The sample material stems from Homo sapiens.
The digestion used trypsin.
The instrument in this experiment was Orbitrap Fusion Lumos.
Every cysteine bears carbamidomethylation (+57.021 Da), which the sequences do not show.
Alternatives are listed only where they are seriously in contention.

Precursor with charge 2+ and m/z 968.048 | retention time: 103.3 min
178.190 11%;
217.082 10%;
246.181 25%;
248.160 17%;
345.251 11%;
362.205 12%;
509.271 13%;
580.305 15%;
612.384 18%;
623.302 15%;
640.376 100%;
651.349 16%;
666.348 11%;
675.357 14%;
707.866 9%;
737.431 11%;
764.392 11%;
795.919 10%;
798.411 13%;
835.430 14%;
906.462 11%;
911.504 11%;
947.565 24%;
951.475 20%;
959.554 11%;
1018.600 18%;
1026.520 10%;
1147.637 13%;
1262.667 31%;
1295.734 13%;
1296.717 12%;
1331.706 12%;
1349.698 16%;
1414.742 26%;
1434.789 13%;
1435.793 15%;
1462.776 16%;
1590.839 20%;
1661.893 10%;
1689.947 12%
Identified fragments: 640.376 b_6, 1262.667 b_12, 246.181 y_2, 947.565 b_9, 1590.839 b_15, 1018.600 b_10, 612.384 a_6, 1462.776 b_14, 1349.698 b_13, 623.302 int PPLAED, 1435.793 a_14+i, 675.357 b_13^2, 1434.789 a_14, 1295.734 y_12, 1147.637 b_11, 1331.706 b_13-H2O, 666.348 b_13-H2O^2, 737.431 b_7, 345.251 y_3, 795.919 b_15^2
Call: RAELGLPPLAEDSIQVVK
Confidence: firm, 99%
Could also be: none close
Modified residues: none
Formula: C86H147N23O27
Matched intensity: 61%
Cleavages seen: 10 of 17
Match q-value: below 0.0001
From protein: Striatin-interacting protein 2 (STRIP2, Q9ULQ0)
Position in protein: 295-312
Protein's organism: Homo sapiens
Neutral mass: 1934.081 Da
Order not shown by the fragments: R1-L6, P8-L9, V17-K18
Likely also present: SDSETPYKDIFAAFNTK [z=2] - 248.160 y_2, 362.205 y_3, 509.271 y_4, 580.305 y_5, 651.349 y_6, 798.411 y_7, 1026.520 y_9, 1414.742 y_12